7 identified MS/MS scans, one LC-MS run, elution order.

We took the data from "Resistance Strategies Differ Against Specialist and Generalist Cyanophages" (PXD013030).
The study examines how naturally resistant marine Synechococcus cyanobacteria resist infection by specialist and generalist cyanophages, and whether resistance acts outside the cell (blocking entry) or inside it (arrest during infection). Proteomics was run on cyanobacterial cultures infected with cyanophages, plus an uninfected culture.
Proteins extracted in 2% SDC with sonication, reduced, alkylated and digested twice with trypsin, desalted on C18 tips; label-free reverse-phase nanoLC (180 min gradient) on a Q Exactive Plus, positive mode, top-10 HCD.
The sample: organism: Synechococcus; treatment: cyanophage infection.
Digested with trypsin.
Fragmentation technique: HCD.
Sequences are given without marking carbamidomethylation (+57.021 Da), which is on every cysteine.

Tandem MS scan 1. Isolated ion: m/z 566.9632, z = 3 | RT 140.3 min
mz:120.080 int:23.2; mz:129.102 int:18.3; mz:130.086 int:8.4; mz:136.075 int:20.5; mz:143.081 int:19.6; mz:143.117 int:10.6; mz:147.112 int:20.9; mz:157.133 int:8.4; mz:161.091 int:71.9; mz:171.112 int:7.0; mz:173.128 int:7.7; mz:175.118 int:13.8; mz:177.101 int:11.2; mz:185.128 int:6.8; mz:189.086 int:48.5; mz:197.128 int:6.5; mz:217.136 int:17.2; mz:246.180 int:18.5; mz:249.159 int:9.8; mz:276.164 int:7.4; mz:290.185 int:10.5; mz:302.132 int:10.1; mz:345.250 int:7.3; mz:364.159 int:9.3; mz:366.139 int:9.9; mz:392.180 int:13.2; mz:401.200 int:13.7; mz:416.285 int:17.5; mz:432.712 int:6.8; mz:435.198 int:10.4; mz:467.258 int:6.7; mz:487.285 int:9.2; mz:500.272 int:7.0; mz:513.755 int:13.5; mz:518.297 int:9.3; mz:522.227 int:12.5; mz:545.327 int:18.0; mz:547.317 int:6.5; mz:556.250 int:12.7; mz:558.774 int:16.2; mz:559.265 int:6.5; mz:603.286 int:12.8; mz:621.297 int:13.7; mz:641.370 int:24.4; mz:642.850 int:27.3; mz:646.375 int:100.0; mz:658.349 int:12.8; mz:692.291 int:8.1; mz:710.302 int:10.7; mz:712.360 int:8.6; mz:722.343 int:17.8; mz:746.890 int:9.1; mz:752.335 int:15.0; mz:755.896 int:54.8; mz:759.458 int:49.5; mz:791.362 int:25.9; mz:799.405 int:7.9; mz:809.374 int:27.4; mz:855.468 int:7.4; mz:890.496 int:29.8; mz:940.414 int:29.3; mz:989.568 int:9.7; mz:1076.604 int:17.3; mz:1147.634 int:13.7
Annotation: 147.112 (y1 +K); 246.180 (y2 +V); 345.250 (y3 +V); 173.128 (y3^2); 416.285 (y4 +A); 545.327 (y5 +E); 646.375 (y6 +T); 759.458 (y7 +I); 890.496 (y8 +M); 989.568 (y9 +V); 1076.604 (y10 +S); 1147.634 (y11 +A); 642.850 (y12^2 +H); 755.896 (y14^2 +PE); 799.405 (y15^2 +S); 189.086 (b2 +TS); 710.302 (b7); 809.374 (b8 +V); 940.414 (b9 +M); 129.102 (y1-18); 130.086 (y1-17); 746.890 (y14-18^2); 692.291 (b7-18); 791.362 (b8-18); 161.091 (a2); 143.117 (internal AV-28); 171.112 (internal AV); 302.132 (internal TEA); 364.159 (internal PEH); 401.200 (internal TEAV); 435.198 (internal PEHA); 522.227 (internal PEHAS); 621.297 (internal PEHASV)
Top hit: TSPEHASVMITEAVVK (0.99)
PTMs: none
Chemical formula: C73H123N19O25S
Calculated mass: 1697.8658 Da
Mass error: +1.1 ppm
Intensity explained: 67%
Order not shown by the fragments: P3-E4

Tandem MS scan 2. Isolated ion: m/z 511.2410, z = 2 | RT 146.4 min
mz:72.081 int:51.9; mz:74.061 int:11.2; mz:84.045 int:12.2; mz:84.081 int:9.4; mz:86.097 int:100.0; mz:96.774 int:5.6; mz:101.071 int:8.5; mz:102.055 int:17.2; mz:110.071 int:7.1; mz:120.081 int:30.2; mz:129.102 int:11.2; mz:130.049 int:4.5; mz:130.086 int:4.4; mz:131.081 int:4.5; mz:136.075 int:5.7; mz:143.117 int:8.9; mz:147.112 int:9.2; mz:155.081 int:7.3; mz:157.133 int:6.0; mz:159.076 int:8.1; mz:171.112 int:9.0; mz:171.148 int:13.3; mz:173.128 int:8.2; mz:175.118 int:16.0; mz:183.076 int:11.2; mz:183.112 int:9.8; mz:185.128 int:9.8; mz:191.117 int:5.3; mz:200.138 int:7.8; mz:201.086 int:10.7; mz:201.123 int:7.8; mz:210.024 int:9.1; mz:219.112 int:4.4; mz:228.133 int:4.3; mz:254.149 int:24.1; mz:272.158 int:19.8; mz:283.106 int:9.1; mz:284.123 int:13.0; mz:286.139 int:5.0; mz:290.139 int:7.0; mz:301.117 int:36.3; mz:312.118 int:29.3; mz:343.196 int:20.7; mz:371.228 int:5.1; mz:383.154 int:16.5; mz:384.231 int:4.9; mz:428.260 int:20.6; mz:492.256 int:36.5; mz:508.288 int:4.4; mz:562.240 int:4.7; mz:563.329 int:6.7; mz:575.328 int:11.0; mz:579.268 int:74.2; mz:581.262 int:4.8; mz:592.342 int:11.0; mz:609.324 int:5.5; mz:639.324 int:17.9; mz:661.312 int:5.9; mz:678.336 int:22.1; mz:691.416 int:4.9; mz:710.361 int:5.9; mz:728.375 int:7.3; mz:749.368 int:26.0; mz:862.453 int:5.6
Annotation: 175.118 (y1 +R); 492.256 (y4 +GLM[Oxidation]); 639.324 (y5 +F); 710.361 (y6 +A); 183.076 (b2 +[Gln->pyro-Glu]-QA); 312.118 (b3 +E); 383.154 (b4 +A); 428.260 (y4-64); 575.328 (y5-64); 84.045 (a1); 155.081 (a2); 284.123 (a3); 86.097 (immonium L/I); 101.071 (immonium Q); 102.055 (immonium E); 120.081 (immonium F)
Top hit: [Gln->pyro-Glu]-QAEAFGLM[Oxidation]R (0.99)
PTMs: cyclisation to pyroglutamate on the N-terminus and oxidation on M8
Chemical formula: C44H68N12O14S
Calculated mass: 1020.4699 Da
Mass error: -2.4 ppm
Intensity explained: 39%
Order not shown by the fragments: Q1-A2, G6-M8

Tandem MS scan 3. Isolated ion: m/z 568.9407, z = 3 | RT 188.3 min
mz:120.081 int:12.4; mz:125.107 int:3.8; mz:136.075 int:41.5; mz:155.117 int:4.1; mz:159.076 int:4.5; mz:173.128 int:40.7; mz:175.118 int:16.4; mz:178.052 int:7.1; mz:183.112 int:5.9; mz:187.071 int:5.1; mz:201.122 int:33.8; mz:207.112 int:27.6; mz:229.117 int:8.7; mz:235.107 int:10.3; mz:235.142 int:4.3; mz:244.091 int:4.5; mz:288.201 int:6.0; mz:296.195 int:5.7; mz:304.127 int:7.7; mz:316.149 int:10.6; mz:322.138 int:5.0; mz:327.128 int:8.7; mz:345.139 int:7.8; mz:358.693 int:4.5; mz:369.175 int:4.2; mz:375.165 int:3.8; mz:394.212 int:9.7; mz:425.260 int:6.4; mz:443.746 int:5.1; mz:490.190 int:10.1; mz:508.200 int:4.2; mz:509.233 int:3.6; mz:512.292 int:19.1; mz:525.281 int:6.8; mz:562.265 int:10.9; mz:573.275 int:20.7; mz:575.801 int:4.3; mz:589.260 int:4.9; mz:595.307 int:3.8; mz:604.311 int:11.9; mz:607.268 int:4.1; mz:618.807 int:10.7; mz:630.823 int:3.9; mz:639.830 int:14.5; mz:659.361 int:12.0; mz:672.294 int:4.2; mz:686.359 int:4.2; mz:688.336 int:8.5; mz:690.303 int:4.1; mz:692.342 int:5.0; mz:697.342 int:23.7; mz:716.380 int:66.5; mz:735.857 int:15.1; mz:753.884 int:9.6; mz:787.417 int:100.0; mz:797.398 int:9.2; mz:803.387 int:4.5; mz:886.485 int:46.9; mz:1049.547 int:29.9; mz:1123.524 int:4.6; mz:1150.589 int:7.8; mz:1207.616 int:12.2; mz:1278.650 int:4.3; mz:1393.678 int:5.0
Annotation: 175.118 (y1 +R); 573.275 (y4 +PWD); 686.359 (y5 +L); 1123.524 (y9); 562.265 (y9^2); 618.807 (y10^2 +L); 692.342 (y11^2 +F); 735.857 (y12^2 +S); 235.107 (b2 +AY); 322.138 (b3 +S); 304.127 (b3-18); 207.112 (a2); 120.081 (immonium F); 136.075 (immonium Y)
Top hit: AYSFLGQDHLPWDR (0.99)
PTMs: none
Chemical formula: C79H109N21O22
Calculated mass: 1703.8056 Da
Mass error: -3.1 ppm
Intensity explained: 23%
Order not shown by the fragments: A1-Y2, G6-H9, P11-D13

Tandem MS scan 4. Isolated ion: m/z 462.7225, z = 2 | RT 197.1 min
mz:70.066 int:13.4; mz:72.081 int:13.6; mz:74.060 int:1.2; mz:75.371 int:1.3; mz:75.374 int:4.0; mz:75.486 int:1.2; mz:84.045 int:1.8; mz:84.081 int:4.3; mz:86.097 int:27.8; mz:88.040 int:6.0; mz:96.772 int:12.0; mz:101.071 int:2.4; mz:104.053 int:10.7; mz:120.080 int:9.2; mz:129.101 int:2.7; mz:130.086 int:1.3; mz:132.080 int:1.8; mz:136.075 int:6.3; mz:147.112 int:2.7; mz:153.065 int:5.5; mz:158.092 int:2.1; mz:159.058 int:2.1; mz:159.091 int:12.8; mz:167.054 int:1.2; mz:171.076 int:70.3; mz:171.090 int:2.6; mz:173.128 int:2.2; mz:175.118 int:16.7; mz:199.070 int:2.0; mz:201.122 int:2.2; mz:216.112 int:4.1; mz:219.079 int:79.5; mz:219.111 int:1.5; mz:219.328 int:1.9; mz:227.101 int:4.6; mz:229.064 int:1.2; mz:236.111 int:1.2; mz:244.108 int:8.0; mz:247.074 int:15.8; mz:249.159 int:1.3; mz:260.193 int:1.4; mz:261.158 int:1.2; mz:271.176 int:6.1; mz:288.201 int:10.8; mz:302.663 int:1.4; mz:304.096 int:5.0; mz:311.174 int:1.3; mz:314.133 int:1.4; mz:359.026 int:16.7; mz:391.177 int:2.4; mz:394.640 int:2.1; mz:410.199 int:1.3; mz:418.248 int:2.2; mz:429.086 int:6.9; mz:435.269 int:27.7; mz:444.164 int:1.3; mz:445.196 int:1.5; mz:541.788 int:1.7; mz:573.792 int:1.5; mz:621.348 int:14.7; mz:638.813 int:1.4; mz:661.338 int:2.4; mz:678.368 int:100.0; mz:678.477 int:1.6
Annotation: 175.118 (y1 +R); 288.201 (y2 +L); 435.269 (y3 +F); 621.348 (y4 +W); 311.174 (y4^2); 678.368 (y5 +G); 247.074 (b2 +DM); 304.096 (b3 +G); 158.092 (y1-17); 271.176 (y2-17); 302.663 (y4-17^2); 661.338 (y5-17); 229.064 (b2-18); 88.040 (a1); 219.079 (a2); 216.112 (internal GW-28); 244.108 (internal GW); 261.158 (internal FL); 391.177 (internal GWF); 86.097 (immonium L/I); 104.053 (immonium M); 120.080 (immonium F); 159.091 (immonium W)
Top hit: DMGWFLR (0.99)
PTMs: none
Chemical formula: C43H61N11O10S
Calculated mass: 923.4324 Da
Mass error: -2.1 ppm
Intensity explained: 64%
Order not shown by the fragments: D1-M2

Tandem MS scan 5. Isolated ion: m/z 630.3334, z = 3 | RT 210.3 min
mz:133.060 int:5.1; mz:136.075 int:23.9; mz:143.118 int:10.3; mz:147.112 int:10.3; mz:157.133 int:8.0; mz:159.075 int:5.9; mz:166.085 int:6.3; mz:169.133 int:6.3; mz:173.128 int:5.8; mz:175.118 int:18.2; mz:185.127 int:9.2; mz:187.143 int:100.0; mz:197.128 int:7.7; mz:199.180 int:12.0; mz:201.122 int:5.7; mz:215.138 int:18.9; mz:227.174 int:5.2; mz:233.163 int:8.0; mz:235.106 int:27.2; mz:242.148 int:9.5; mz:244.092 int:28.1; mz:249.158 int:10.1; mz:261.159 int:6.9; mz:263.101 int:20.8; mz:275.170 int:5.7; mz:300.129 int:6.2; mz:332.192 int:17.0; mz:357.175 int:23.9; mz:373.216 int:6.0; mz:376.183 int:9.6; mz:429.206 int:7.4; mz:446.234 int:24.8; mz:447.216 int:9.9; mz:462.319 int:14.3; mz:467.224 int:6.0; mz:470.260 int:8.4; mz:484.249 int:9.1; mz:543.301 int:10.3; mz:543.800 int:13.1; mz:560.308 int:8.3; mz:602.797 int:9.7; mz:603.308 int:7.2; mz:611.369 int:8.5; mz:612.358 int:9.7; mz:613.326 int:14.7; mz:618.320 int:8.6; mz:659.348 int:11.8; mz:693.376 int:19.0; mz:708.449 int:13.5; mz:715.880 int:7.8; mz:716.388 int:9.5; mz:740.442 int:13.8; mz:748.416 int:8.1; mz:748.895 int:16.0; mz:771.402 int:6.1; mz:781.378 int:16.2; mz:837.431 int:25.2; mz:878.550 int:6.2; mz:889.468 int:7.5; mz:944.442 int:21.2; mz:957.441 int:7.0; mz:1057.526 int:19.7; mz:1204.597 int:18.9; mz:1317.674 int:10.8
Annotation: 175.118 (y1 +R); 708.449 (y6); 878.550 (y8 +AV); 693.376 (y13^2); 263.101 (b2 +DF); 376.183 (b3 +L); 748.895 (y14-17^2); 235.106 (a2); 136.075 (immonium Y)
Top hit: DFLQGTGEYAVHLALVR (0.90)
PTMs: none
Chemical formula: C86H133N23O25
Calculated mass: 1887.9843 Da
Mass error: -3.1 ppm
Intensity explained: 18%
Order not shown by the fragments: D1-F2, G5-Y9, A10-V11, H12-V16
Likely interfering peptide: TLDQLLFLYYNKNDK (3+), giving 147.112 (y1); 215.138 (b2); 618.320 (y5); 781.378 (y6); 944.442 (y7); 1057.526 (y8); 1204.597 (y9); 1317.674 (y10)

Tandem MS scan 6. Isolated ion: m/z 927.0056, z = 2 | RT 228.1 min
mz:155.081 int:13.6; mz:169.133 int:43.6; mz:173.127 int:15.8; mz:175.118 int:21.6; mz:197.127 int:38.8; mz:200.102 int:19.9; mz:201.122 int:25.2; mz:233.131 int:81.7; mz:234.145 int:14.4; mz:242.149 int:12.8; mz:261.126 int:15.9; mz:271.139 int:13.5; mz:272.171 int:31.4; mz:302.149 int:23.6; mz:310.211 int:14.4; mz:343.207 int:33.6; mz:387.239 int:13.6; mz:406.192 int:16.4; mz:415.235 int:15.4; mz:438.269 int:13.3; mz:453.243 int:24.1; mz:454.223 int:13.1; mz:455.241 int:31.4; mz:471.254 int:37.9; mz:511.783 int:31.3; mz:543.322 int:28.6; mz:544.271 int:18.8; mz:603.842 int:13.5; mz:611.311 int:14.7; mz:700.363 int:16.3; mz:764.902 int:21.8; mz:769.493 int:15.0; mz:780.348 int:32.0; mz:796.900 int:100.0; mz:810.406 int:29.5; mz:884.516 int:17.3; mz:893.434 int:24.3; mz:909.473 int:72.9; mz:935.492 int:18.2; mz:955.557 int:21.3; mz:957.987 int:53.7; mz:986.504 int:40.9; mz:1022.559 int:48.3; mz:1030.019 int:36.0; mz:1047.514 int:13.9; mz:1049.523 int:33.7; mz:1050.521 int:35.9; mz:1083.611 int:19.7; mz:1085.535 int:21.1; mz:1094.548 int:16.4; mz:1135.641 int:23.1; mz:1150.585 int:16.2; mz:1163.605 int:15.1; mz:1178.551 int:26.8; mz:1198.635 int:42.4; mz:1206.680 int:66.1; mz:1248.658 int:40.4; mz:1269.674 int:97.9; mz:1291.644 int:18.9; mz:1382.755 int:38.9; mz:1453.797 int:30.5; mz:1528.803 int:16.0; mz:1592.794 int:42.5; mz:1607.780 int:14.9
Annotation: 175.118 (y1 +R); 272.171 (y2 +P); 343.207 (y3 +A); 543.322 (y5 +SL); 769.493 (y7 +LL); 884.516 (y8 +D); 955.557 (y9 +A); 1083.611 (y10 +Q); 1198.635 (y11 +D); 1269.674 (y12 +A); 1382.755 (y13 +I); 1453.797 (y14 +A); 201.122 (b2 +SL); 471.254 (b5 +AQA); 453.243 (b5-18); 454.223 (b5-17); 173.127 (a2); 271.139 (internal AQA)
Top hit: SLAQAIADQADLLSLAPR (0.99)
PTMs: none
Chemical formula: C80H137N23O27
Calculated mass: 1852.0054 Da
Mass error: -4.7 ppm
Intensity explained: 28%
Order not shown by the fragments: S1-L2, A3-Q4, S14-L15
Likely interfering peptide: M[Oxidation]IPGFIEGVIGM[Oxidation]AVGDSK (2+), giving 234.145 (y2); 261.126 (b2); 406.192 (y4); 780.348 (y8); 893.434 (y9); 1049.523 (y11); 1291.644 (y13); 1592.794 (y16)

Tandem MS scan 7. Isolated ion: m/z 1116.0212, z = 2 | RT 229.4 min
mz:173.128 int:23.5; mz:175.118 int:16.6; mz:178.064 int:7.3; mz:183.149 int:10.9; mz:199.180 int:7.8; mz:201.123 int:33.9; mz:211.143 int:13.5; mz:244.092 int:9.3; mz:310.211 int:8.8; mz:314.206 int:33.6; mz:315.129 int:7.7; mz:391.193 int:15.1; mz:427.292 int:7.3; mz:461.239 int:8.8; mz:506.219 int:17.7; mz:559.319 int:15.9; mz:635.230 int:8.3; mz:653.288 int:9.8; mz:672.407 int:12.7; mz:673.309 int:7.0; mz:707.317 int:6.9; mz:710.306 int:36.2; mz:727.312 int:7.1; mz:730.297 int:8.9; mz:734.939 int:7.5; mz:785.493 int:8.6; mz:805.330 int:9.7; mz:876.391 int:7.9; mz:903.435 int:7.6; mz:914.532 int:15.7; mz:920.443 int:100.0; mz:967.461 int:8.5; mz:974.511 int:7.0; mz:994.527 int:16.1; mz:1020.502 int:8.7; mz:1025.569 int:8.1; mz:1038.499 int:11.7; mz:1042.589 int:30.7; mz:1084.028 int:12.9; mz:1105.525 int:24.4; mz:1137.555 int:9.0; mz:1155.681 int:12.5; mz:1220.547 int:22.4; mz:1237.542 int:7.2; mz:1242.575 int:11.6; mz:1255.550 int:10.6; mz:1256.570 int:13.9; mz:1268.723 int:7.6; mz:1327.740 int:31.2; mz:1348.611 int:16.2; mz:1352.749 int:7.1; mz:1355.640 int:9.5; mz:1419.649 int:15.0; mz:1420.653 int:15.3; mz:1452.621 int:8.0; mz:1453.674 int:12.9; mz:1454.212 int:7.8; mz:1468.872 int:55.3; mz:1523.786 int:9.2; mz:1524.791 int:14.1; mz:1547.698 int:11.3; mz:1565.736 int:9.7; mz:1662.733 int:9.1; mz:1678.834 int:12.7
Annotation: 175.118 (y1 +R); 707.317 (y6); 967.461 (y8 +FL); 1038.499 (y9 +A); 1355.640 (y12 +SMV); 506.219 (b5); 1084.028 (parent-64^2)
Top hit: YPTSGELQSMVAFLEQGAM[Oxidation]R (0.90)
PTMs: oxidation on M19
Chemical formula: C96H151N25O32S2
Calculated mass: 2230.0398 Da
Mass error: -5.4 ppm
Intensity explained: 9%
Order not shown by the fragments: Y1-G5, E6-Q8, S9-V11, F13-L14, E15-M19